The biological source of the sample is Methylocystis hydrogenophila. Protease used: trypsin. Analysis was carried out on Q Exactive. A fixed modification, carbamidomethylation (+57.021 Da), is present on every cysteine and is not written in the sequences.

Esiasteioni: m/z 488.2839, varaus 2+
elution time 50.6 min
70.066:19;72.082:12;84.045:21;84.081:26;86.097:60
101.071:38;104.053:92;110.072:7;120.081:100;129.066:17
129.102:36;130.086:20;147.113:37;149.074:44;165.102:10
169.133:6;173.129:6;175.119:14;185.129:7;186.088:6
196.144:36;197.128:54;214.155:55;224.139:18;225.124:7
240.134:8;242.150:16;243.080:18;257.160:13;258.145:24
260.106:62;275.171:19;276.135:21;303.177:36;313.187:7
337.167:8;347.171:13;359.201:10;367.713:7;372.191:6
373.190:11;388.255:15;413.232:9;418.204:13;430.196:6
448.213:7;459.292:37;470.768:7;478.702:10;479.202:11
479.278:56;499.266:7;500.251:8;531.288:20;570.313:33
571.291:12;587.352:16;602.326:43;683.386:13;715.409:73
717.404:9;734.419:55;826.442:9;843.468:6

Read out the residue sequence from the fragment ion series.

Precursor m/z 488.2839, charge 2+, neutral mass 974.553 Da.

y series | from C-terminus | start H2O + H+ (19.018):
y1 147.113: +128.095 = K
y2 275.171: +128.058 = Q
y3 388.255: +113.084 = L/I
y4 459.292: +71.037 = A
y5 587.352: +128.060 = Q
y6 734.419: +147.067 = F
Difference between MH+ and the last y ion: 241.14 = maybe L/I + Q; order not shown

What the steps support is <gap 241.14>FQALQK; they leave the rest open. L is written for L/I.

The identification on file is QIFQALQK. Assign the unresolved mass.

QI weighs 241.143, for the gap of 241.14.
Peptide mass: 974.555 Da (calculated).

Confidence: 99%
Identified fragments:
  120.081 immonium F
  86.097 immonium L/I
  479.278 p-H2O++
  734.419 y6
  214.155 a2
  101.071 a1
  147.113 y1
  459.292 y4
  129.102 y1-H2O
  84.081 immonium K-NH3
  258.145 y2-NH3
  276.135 internal FQ
  84.045 immonium Q-NH3
  130.086 y1-NH3
  275.171 y2
  224.139 b2-H2O
  587.352 y5
  242.150 b2
  388.255 y3
  347.171 internal FQA
  683.386 b6-H2O
  257.160 y2-H2O
  571.291 b5-NH3
  359.201 y6-NH3++
  500.251 b4-NH3
  499.266 b4-H2O
  185.129 internal AL
  313.187 internal QAL
  225.124 b2-NH3
  367.713 y6++
  372.191 b3-NH3
Probable co-eluting peptide: MQLALDAGR/2 at m/z 487.76, with y1 175.119, b2 260.106, y3 303.177, b3 373.190, y4 418.204, y5 531.288, y6 602.326, y7 715.409, y8 843.468